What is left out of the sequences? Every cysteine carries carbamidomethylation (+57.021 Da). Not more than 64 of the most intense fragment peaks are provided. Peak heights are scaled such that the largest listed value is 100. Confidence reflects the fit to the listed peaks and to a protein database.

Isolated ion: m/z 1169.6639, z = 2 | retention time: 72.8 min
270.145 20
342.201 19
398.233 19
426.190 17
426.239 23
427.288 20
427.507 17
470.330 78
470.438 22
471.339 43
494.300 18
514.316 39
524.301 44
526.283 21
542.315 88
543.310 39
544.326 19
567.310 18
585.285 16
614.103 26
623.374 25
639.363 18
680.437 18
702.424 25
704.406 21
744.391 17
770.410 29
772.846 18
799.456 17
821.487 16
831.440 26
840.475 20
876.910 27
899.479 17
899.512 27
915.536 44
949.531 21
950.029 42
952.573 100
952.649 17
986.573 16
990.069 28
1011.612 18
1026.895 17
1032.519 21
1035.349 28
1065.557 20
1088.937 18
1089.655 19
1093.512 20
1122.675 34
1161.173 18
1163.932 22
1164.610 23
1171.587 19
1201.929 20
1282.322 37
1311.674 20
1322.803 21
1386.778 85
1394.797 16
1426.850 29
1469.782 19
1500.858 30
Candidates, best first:
* LLDVTPLSLGIETAGGVMTPLIK [fairly confident]
PTMs: none; Bond coverage: 10 of 22; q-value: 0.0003; Protein match: Heat shock-related 70 kDa protein 2 (HSPA2, P54652); Position in protein: 396-418; Protein's organism: Homo sapiens; Observed mass: 2337.313 Da; Specificity: one end was not made by the enzyme
Fragment annotation: 342.201 b3; 470.330 y4; 524.301 b5-H2O; 542.315 b5; 639.363 b6; 702.424 y6; 821.487 b8-H2O; 915.536 y9; 949.531 y19++; 950.029 y19++ isotope; 952.573 b9; 986.573 y10; 990.069 y20-H2O++; 1122.675 b11; 1161.173 precursor-NH3++; 1386.778 y14

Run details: The sample material stems from Homo sapiens. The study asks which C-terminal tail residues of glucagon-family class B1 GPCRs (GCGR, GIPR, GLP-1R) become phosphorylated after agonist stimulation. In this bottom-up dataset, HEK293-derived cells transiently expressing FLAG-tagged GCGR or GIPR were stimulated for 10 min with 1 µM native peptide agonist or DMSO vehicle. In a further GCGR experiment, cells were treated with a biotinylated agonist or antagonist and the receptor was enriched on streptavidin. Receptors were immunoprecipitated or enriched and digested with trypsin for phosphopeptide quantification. Proteins were cut into peptides with trypsin.